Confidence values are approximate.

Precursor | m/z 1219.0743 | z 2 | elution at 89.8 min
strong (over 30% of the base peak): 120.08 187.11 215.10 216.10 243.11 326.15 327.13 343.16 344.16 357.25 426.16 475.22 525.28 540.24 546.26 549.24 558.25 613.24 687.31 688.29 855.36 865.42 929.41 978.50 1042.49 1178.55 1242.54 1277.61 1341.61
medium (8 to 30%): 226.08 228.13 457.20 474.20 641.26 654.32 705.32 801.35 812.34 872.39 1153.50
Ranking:
* DVQNTFYDIVAELGAM[Oxidation]EHAQAV | 99%
Modified residues: oxidation on M16; Error: +3.0 ppm; Backbone bonds with an ion: 11 of 21; Protein: NADPH--cytochrome P450 reductase (POR, P16435); Location: 638-659; Species: Homo sapiens; Stretches of unproven order: D1-V2, Y7-E12, H18-V22
Peak identities: 120.08 (Imm-F), 187.11 (a2), 215.10 (b2), 216.10 (internal NT), 228.13 (internal VQ), 243.11 (internal QN), 326.15 (internal QNT-H2O), 343.16 (b3), 344.16 (internal QNT), 426.16 (internal FYD), 457.20 (b4), 525.28 (y5), 540.24 (b5-H2O), 558.25 (b5), 654.32 (y6), 687.31 (b6-H2O), 688.29 (b6-NH3), 705.32 (b6), 801.35 (y7), 855.36 (y8-NH3), 865.42 (y9-CH4SO), 872.39 (y8), 929.41 (y9), 978.50 (y10-CH4SO), 1042.49 (y10)

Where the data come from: The sample is from Homo sapiens. Spectra were acquired by HCD fragmentation.